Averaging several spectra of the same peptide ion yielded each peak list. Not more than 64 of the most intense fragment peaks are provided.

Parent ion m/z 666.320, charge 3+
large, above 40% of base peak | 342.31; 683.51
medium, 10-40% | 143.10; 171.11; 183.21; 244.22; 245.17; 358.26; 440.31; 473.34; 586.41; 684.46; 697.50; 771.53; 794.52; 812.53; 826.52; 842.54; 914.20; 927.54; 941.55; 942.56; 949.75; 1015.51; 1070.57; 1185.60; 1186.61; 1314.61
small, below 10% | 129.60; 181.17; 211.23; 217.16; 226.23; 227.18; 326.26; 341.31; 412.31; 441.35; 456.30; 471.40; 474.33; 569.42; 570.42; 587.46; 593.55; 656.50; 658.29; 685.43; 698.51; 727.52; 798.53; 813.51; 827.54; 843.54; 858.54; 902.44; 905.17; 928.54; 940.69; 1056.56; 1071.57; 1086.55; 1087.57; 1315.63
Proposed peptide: VAIREQEDEDEPIDNPK (prob. 99%)
PTMs: none; Molecular formula: C83H133N23O34; Calculated monoisotopic mass: 1995.9385 Da; Cleavages seen: 14 of 16
Labelled peaks: a2 = 143.10 | b2 = 171.11 | y2-H2O = 226.23 | y2-NH3 = 227.18 | y2 = 244.22 | y3-NH3 = 341.31 | y6^2 = 342.31 | y3 = 358.26 | b4 = 440.31 | b4 iso1 = 441.35 | y4-NH3 = 456.30 | b8^2 = 471.40 | y4 = 473.34 | y4 iso1 = 474.33 | b5 = 569.42 | y5 = 586.41 | y5 iso1 = 587.46 | b10^2 = 593.55 | y6 = 683.51 | y6 iso1 = 684.46 | b6 = 697.50 | b6 iso1 = 698.51 | y7-H2O = 794.52 | a7 = 798.53 | y7 = 812.53 | y7 iso1 = 813.51 | b7 = 826.52 | b7 iso1 = 827.54 | y15-H2O^2 = 905.17 | y15^2 = 914.20 | y8 = 927.54 | y8 iso1 = 928.54 | y16-H2O^2 = 940.69 | b8 = 941.55 | b8 iso1 = 942.56 | y16^2 = 949.75 | y9 = 1056.56 | b9 = 1070.57 | b9 iso1 = 1071.57 | b10 = 1185.60 | b10 iso1 = 1186.61 | b11 = 1314.61 | b11 iso1 = 1315.63

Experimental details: The sample originates from Zea mays. The technique used to fragment the peptides was HCD. Fragment masses are of low resolution, good to about 0.5 m/z.